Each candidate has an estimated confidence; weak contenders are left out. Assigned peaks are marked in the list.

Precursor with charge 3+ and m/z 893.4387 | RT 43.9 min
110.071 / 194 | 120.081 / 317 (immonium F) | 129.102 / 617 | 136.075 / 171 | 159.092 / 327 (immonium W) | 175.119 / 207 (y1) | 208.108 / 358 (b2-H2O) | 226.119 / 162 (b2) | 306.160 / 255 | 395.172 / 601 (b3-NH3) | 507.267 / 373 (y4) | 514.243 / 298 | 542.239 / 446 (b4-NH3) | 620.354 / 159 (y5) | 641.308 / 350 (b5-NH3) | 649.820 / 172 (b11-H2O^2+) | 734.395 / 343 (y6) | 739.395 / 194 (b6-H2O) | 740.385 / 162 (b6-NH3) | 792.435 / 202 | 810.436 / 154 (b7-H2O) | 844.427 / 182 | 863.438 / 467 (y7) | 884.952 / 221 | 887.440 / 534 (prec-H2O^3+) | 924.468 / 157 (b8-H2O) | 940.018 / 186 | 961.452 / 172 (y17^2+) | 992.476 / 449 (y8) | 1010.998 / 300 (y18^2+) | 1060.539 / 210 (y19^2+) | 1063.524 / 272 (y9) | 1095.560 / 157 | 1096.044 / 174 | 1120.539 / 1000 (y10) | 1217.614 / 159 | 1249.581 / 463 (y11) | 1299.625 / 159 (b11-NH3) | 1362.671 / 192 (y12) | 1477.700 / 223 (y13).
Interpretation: QPWFVVANKMDLEGAEENLANFR [near certain, 99%]
Mods: none
Molecular formula: C120H180N32O36S
Monoisotopic mass: 2677.2959 Da
Precursor mass error: -0.6 ppm
Share of listed intensity explained: 76%
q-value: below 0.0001
Source protein: GTPase Obg (obg, B2UQ30)
Residues: 292-314
Organism: Akkermansia muciniphila
Measured neutral mass: 2677.294 Da
Order taken from the database: Q1-P2, W3-F4, A7-M10, A20-F22

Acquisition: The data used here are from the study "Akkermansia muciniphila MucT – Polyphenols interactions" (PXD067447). In terms of species, the sample is from Akkermansia muciniphila ATCC BAA-835. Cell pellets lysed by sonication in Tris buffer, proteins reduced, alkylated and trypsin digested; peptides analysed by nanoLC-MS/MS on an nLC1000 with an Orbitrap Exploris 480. Sample details: strain: MucT (ATCC BAA-835); material: cells; medium: basal medium; treatment: vehicle control; time: 21 h. The protease here was trypsin. Instrument = Orbitrap Exploris 480; fragmentation = HCD.